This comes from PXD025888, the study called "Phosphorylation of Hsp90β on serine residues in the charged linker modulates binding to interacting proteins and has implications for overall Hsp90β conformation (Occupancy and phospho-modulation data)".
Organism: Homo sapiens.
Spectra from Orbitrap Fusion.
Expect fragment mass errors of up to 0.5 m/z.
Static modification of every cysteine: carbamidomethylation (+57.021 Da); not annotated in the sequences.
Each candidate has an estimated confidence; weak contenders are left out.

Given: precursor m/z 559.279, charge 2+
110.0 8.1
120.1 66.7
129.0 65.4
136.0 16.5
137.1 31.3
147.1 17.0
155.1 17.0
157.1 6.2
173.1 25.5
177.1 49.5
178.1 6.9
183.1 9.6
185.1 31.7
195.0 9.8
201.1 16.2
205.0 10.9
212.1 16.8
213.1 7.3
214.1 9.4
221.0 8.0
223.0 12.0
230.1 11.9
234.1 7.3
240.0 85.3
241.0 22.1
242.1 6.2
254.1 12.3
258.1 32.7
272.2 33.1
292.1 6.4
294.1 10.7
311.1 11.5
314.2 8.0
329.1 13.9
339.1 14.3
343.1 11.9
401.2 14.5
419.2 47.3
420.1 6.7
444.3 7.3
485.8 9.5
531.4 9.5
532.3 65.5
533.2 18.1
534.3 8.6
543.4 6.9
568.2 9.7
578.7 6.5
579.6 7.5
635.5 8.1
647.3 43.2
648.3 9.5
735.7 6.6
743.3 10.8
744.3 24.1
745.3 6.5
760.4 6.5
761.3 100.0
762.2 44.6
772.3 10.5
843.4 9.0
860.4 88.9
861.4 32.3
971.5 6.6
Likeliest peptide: EQVNDLFSR(+10) [very high, 99%]
Chemical formula: C41[13C]6H74N10[15N]4O17 | Monoisotopic mass: 1116.5439 Da | Explained intensity: 62% | Cleavages seen: 7 of 8 | Precursor neutral mass: 1116.543 Da | Residues whose order the peaks leave open: E1-Q2
Annotated peaks: 120.1 imm. F, 185.1 y1, 230.1 a2, 240.0 b2-H2O, 254.1 y2-H2O, 258.1 b2, 272.2 y2, 329.1 a3, 339.1 b3-H2O, 401.2 y3-H2O, 419.2 y3, 420.1 y3 iso1, 532.3 y4, 533.2 y4 iso1, 568.2 b5-H2O, 647.3 y5, 648.3 y5 iso1, 743.3 y6-H2O, 744.3 y6-NH3, 745.3 y6-NH3 iso1, 761.3 y6, 762.2 y6 iso1, 843.4 y7-NH3, 860.4 y7, 861.4 y7 iso1, 971.5 y8-NH3